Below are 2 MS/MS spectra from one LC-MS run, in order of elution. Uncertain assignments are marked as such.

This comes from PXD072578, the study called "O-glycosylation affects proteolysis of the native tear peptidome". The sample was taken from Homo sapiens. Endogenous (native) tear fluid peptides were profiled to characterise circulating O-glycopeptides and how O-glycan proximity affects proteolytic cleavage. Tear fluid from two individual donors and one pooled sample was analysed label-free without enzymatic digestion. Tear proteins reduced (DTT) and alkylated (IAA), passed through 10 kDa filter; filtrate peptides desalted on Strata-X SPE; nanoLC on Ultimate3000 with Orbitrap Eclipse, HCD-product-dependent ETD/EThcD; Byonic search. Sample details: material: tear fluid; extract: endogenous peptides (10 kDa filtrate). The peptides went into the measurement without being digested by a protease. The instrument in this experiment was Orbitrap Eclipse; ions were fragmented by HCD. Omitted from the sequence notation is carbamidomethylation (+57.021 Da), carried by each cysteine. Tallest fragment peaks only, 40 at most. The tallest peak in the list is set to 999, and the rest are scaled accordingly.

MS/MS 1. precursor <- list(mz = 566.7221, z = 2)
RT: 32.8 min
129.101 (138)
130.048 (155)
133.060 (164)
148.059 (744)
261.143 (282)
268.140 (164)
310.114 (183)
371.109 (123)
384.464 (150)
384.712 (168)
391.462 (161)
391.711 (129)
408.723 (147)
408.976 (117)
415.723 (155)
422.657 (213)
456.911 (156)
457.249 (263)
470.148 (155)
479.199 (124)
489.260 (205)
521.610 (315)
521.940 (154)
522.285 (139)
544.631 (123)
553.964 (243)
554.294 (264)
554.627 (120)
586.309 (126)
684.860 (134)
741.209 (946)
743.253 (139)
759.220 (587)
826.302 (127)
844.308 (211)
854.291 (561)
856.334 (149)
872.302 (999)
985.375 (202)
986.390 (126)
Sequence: ECCHGDLLE
Match probability: 80%
Close rivals: none of these, probability 20%
Ion assignments:
y1-H2O	130.048
y1	148.059
y2	261.143
int(HGD)	310.114
b6-H2O++	371.109
y4	489.260
b6-H2O	741.209
b6	759.220
a7	844.308
b7-H2O	854.291
b7	872.302
b8	985.375

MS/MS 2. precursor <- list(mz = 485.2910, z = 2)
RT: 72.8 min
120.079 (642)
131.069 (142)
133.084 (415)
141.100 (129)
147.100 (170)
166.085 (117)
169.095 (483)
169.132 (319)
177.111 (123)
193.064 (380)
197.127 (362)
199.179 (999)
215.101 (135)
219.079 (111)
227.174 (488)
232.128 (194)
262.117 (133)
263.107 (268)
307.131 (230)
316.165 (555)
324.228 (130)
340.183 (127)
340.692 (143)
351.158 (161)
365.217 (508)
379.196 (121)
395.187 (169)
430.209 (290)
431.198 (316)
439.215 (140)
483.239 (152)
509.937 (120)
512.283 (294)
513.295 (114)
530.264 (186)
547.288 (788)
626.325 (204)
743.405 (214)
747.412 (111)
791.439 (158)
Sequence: ILPVPAFNV
Match probability: 90%
Intensity explained: 53%
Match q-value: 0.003
Stretches of unproven order: P5-A6, N8-V9
Ion assignments:
imm. F	120.079
a2	199.179
y2-NH3	215.101
b2	227.174
y2	232.128
int(PAF)	316.165
b3	324.228
int(PVPA)	365.217
y3	379.196
int(PAFN)	430.209
int(PVPAF)	512.283
y5-NH3	530.264
y5	547.288
int(PVPAFN)	626.325
y7	743.405